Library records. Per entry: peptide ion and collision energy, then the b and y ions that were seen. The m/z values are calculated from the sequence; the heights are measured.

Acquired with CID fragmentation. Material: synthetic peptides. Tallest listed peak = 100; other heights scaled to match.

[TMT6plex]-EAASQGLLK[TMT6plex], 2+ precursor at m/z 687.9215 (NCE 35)
359.2128 (rel. 60) <b1>
376.2757 (rel. 100) <y1>
430.2499 (rel. 72) <b2>
473.3002 (rel. 16) <y7²⁺>
489.3598 (rel. 66) <y2>
501.2870 (rel. 70) <b3>
508.8187 (rel. 1) <y8²⁺>
588.3190 (rel. 44) <b4>
602.4438 (rel. 22) <y3>
659.4653 (rel. 92) <y4>
716.3776 (rel. 39) <b5>
773.3991 (rel. 31) <b6>
787.5239 (rel. 24) <y5>
874.5559 (rel. 81) <y6>
886.4832 (rel. 59) <b7>
945.5930 (rel. 60) <y7>
999.5672 (rel. 84) <b8>
1016.6302 (rel. 69) <y8>

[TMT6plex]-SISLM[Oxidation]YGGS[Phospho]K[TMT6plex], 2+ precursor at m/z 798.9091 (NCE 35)
317.2022 (rel. 14) <b1>
376.2757 (rel. 100) <y1>
430.2863 (rel. 28) <b2>
517.3184 (rel. 17) <b3>
540.7535 (rel. 2) <y7²⁺>
543.2741 (rel. 6) <y2>
584.2695 (rel. 6) <y8²⁺>
600.2955 (rel. 5) <y3>
630.4024 (rel. 30) <b4>
640.8116 (rel. 6) <y9²⁺>
657.3170 (rel. 19) <y4>
777.4378 (rel. 55) <b5>
820.3804 (rel. 19) <y5>
940.5011 (rel. 19) <b6>
967.4158 (rel. 16) <y6>
997.5226 (rel. 7) <b7>
1054.5441 (rel. 11) <b8>
1080.4998 (rel. 10) <y7>
1167.5319 (rel. 25) <y8>
1221.5424 (rel. 7) <b9>
1280.6160 (rel. 3) <y9>

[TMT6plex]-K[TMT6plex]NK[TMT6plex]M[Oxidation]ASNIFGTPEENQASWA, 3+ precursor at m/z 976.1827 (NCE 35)
363.1663 (rel. 1) <y3>
529.8681 (rel. 3) <b3²⁺>
562.2620 (rel. 3) <y5>
587.4281 (rel. 9) <b1>
603.3858 (rel. 3) <b4²⁺>
638.9044 (rel. 4) <b5²⁺>
676.3049 (rel. 3) <y6>
682.4203 (rel. 4) <b6²⁺>
701.4710 (rel. 3) <b2>
739.4418 (rel. 25) <b7²⁺>
795.9839 (rel. 28) <b8²⁺>
805.3475 (rel. 3) <y7>
869.5181 (rel. 49) <b9²⁺>
898.0288 (rel. 31) <b10²⁺>
934.3901 (rel. 10) <y8>
948.5527 (rel. 100) <b11²⁺>
1031.4429 (rel. 36) <y9>
1061.6003 (rel. 18) <b13²⁺>
1126.1216 (rel. 25) <b14²⁺>
1132.4906 (rel. 4) <y10>
1170.5601 (rel. 3) <y19²⁺>
1183.1431 (rel. 34) <b15²⁺>
1189.5120 (rel. 7) <y11>
1247.1724 (rel. 42) <b16²⁺>
1276.8014 (rel. 3) <b5>
1282.6909 (rel. 52) <b17²⁺>
1326.2069 (rel. 57) <b18²⁺>
1336.5804 (rel. 6) <y12>
1795.0503 (rel. 3) <b10>

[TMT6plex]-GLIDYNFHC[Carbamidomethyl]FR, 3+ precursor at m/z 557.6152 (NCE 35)
175.1190 (rel. 1) <y1>
310.1421 (rel. 19) <y4²⁺>
322.1874 (rel. 7) <y2>
383.6763 (rel. 15) <y5²⁺>
400.2757 (rel. 6) <b2>
440.6978 (rel. 8) <y6²⁺>
482.2180 (rel. 35) <y3>
513.3598 (rel. 34) <b3>
522.2294 (rel. 100) <y7²⁺>
579.7429 (rel. 3) <y8²⁺>
595.3138 (rel. 7) <b8²⁺>
619.2769 (rel. 47) <y4>
628.3867 (rel. 100) <b4>
675.3291 (rel. 6) <b9²⁺>
748.8633 (rel. 6) <b10²⁺>
766.3453 (rel. 21) <y5>
791.4501 (rel. 14) <b5>
880.3882 (rel. 8) <y6>
905.4930 (rel. 21) <b6>
1052.5614 (rel. 8) <b7>

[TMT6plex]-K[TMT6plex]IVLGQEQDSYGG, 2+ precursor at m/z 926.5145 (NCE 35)
549.3760 (rel. 4) <b6²⁺>
587.4281 (rel. 13) <b1>
613.8973 (rel. 13) <b7²⁺>
677.9266 (rel. 18) <b8²⁺>
700.5121 (rel. 8) <b2>
735.4401 (rel. 100) <b9²⁺>
755.2842 (rel. 2) <y7>
778.9561 (rel. 41) <b10²⁺>
799.5806 (rel. 13) <b3>
860.4877 (rel. 28) <b11²⁺>
883.3428 (rel. 2) <y8>
888.9985 (rel. 62) <b12²⁺>
969.6861 (rel. 4) <b5>
1053.4484 (rel. 4) <y10>
1097.7446 (rel. 9) <b6>
1226.7872 (rel. 8) <b7>
1265.6008 (rel. 5) <y12>
1354.8458 (rel. 3) <b8>
1469.8728 (rel. 2) <b9>

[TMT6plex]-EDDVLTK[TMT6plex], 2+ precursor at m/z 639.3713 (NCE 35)
345.2416 (rel. 1) <y4²⁺>
359.2128 (rel. 11) <b1>
376.2757 (rel. 20) <y1>
402.7551 (rel. 2) <y5²⁺>
460.2685 (rel. 1) <y6²⁺>
474.2397 (rel. 43) <b2>
477.3234 (rel. 22) <y2>
589.2667 (rel. 100) <b3>
590.4075 (rel. 44) <y3>
688.3351 (rel. 18) <b4>
689.4759 (rel. 81) <y4>
801.4192 (rel. 18) <b5>
804.5028 (rel. 34) <y5>
902.4669 (rel. 8) <b6>
919.5298 (rel. 15) <y6>

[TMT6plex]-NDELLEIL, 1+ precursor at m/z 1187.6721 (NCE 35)
459.2401 (rel. 11) <b2>
588.2827 (rel. 13) <b3>
701.3668 (rel. 21) <b4>
814.4508 (rel. 31) <b5>
943.4934 (rel. 100) <b6>
1056.5775 (rel. 97) <b7>